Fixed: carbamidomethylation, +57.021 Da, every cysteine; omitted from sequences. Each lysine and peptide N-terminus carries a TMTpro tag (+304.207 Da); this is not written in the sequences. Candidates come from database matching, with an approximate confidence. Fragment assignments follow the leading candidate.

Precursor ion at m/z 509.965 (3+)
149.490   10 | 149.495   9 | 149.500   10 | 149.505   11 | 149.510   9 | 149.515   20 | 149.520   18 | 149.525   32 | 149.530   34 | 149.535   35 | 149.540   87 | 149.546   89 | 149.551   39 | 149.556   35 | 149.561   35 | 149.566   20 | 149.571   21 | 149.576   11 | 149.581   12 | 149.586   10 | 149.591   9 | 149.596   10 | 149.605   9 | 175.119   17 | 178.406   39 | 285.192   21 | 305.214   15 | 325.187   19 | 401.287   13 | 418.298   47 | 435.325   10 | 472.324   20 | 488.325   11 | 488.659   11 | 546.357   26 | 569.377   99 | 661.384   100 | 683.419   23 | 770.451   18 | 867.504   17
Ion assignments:
- 175.119: y(1)
- 285.192: y(5)^2+
- 305.214: cleaved tag
- 401.287: y(3)
- 418.298: b(1)
- 472.324: y(4)
- 546.357: b(2)
- 569.377: y(5)
- 661.384: b(3)
- 683.419: y(6)
- 770.451: y(7)
- 867.504: y(8)
Top candidate: LQDPSNPAIIR
Match confidence: 99%
Modifications: only the fixed ones
Calculated mass: 1526.8741 Da
Matched intensity: 39%

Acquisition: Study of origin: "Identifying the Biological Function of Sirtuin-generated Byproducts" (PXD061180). This one is from Homo sapiens. Experimental condition: strain: HCT116; material: cell lysate; extract: soluble fraction after 48-58 °C heat gradient; multiplexed treatments: water control, O-acetyl-ADP-ribose, ADP-ribose, nicotinamide, NAD, AMP (1 mM each). The protease used was trypsin. The fragmentation method was HCD, and the measurements were made on Orbitrap Fusion Lumos.